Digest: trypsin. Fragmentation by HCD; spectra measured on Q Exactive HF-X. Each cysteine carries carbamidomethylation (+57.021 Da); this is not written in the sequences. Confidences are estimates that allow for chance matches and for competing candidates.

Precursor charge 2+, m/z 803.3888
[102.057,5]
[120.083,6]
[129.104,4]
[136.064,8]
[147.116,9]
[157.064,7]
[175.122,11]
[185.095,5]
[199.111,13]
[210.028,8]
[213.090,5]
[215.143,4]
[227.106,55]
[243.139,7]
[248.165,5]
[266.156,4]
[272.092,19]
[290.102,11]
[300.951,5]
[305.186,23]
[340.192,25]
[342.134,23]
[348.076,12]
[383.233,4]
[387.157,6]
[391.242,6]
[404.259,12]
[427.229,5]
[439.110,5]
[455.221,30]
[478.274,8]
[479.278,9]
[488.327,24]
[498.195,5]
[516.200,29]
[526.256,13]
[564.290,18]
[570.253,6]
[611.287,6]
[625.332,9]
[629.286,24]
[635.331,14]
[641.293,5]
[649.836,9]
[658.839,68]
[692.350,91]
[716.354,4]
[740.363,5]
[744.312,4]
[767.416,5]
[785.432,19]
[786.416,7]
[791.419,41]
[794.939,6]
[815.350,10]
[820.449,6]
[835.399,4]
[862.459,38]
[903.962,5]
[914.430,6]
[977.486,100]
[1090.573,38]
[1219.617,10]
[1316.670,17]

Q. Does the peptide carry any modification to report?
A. None to report.

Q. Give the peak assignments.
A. 147.116 y1 +K; 248.165 y2 +T; 305.186 y3 +G; 404.259 y4 +V; 564.290 y5 +C; 635.331 y6 +A; 692.350 y7 +G; 791.419 y8 +V; 862.459 y9 +A; 977.486 y10 +D; 1090.573 y11 +I; 1219.617 y12 +E; 1316.670 y13 +P; 658.839 y13 2+; 716.354 y14 2+ +D; 290.102 b3 +SSD; 387.157 b4 +P; 516.200 b5 +E; 629.286 b6 +I; 744.312 b7 +D; 815.350 b8 +A; 914.430 b9 +V; 129.104 y1-H2O; 649.836 y13-H2O 2+; 157.064 b2-H2O; 272.092 b3-H2O; 498.195 b5-H2O; 185.095 internal DP-CO; 199.111 internal PE-CO; 213.090 internal DP; 215.143 internal EI-CO; 227.106 internal PE; 243.139 internal EI; 340.192 internal PEI; 342.134 internal DPE; 455.221 internal DPEI; 526.256 internal PEIDA; 625.332 internal PEIDAV; 102.057 imm. E

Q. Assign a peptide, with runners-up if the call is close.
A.
1) SSDPEIDAVGACVGTK: 0.99

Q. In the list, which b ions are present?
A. b3, b4, b5, b6, b7, b8 and b9.

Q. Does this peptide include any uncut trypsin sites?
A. No.

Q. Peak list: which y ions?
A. y1, y2, y3, y4, y5, y6, y7, y8, y9, y10, y11, y12, y13 and y14.

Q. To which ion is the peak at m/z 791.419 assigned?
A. m/z 791.419, ion y8, the last 8 residues (VGACVGTK), charge 1+.